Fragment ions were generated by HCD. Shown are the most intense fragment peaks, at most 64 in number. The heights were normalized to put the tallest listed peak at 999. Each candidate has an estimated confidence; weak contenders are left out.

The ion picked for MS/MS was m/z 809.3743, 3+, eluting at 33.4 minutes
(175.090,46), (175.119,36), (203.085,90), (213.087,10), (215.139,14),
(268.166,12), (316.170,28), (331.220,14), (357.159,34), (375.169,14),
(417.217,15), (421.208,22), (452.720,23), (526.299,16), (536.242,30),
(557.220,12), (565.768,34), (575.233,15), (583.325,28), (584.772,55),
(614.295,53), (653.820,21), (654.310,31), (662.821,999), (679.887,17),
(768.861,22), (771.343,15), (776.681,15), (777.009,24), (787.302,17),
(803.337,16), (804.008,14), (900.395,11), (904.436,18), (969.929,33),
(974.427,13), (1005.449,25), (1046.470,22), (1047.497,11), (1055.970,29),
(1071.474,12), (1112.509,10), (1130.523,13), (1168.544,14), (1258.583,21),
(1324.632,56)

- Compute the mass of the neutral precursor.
  Evaluating 3 × (m/z − 1.00728) gives 2425.101 Da.

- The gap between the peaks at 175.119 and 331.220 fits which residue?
  Difference 156.101, in line with arginine (R) (residue mass 156.101).

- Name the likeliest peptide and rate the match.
  MAITAGSEEPDPPPEPMSEERR
Reliability: 99%

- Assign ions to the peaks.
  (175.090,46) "a(2)", (175.119,36) "y(1)", (203.085,90) "b(2)", (213.087,10) "int. PD", (215.139,14) "int. IT",
(268.166,12) "?", (316.170,28) "b(3)", (331.220,14) "y(2)", (357.159,34) "?", (375.169,14) "?",
(417.217,15) "b(4)", (421.208,22) "int. PPPE", (452.720,23) "y(7)(2+)", (526.299,16) "?", (536.242,30) "?",
(557.220,12) "?", (565.768,34) "y(9)(2+)", (575.233,15) "?", (583.325,28) "?", (584.772,55) "?",
(614.295,53) "y(10)(2+)", (653.820,21) "y(11)-18(2+)", (654.310,31) "y(11)-17(2+)", (662.821,999) "y(11)(2+)", (679.887,17) "?",
(768.861,22) "y(13)(2+)", (771.343,15) "?", (776.681,15) "?", (777.009,24) "?", (787.302,17) "?",
(803.337,16) "?", (804.008,14) "?", (900.395,11) "?", (904.436,18) "y(7)", (969.929,33) "y(17)(2+)",
(974.427,13) "?", (1005.449,25) "y(18)(2+)", (1046.470,22) "?", (1047.497,11) "?", (1055.970,29) "y(19)(2+)",
(1071.474,12) "?", (1112.509,10) "y(20)(2+)", (1130.523,13) "y(9)", (1168.544,14) "?", (1258.583,21) "?",
(1324.632,56) "y(11)"

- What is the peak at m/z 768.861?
  mz=768.861; ion=y(13)(2+); description=the last 13 residues (PDPPPEPMSEERR), charge 2+

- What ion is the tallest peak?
  The ion y(11)(2+) accounts for m/z 662.821: the last 11 residues (PPPEPMSEERR), charge 2+.

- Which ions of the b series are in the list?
  b2, b3 and b4.

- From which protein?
  Hsp70-binding protein 1 (HSPBP1, Q9NZL4), residues 51 to 72.